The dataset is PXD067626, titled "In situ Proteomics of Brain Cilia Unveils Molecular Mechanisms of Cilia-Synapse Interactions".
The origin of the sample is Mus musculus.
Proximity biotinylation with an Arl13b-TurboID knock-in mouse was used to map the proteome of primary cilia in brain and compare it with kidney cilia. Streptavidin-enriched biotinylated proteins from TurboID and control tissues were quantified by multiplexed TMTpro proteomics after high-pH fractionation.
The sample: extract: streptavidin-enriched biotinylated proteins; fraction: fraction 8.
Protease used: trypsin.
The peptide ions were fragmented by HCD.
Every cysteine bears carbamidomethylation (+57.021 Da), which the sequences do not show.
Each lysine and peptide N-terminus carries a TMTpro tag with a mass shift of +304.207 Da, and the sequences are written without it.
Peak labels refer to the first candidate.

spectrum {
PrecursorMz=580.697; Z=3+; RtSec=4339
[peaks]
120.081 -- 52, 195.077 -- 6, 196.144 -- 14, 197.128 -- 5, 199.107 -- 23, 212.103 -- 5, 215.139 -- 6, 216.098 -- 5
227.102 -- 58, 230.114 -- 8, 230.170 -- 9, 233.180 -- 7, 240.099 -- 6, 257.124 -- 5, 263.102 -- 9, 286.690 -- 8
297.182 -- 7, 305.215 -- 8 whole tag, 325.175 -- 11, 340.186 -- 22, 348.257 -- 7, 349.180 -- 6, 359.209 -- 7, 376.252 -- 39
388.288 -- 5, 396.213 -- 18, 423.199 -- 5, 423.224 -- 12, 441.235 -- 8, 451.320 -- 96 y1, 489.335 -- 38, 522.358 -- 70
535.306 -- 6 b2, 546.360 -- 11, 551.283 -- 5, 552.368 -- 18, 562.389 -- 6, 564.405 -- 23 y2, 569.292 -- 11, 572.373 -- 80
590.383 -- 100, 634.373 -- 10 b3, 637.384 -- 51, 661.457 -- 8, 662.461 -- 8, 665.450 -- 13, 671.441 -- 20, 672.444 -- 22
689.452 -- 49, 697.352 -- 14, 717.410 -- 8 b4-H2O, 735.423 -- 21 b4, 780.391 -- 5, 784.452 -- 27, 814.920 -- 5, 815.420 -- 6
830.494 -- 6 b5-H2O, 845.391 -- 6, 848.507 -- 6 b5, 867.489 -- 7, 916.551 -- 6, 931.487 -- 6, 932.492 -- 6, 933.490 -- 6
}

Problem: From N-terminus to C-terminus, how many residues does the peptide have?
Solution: It has 10 residues.

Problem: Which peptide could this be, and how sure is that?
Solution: TEVTITNLIK
How sure: 0.99

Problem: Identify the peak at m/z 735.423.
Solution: The identity of the m/z 735.423 peak is b4: the first 4 residues (TEVT), charge 1+.

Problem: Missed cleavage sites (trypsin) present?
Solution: There are none.

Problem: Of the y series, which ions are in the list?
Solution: y1 and y2.

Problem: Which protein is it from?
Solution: Ras-specific guanine nucleotide-releasing factor 1 (Rasgrf1, P27671), residues 177 to 186.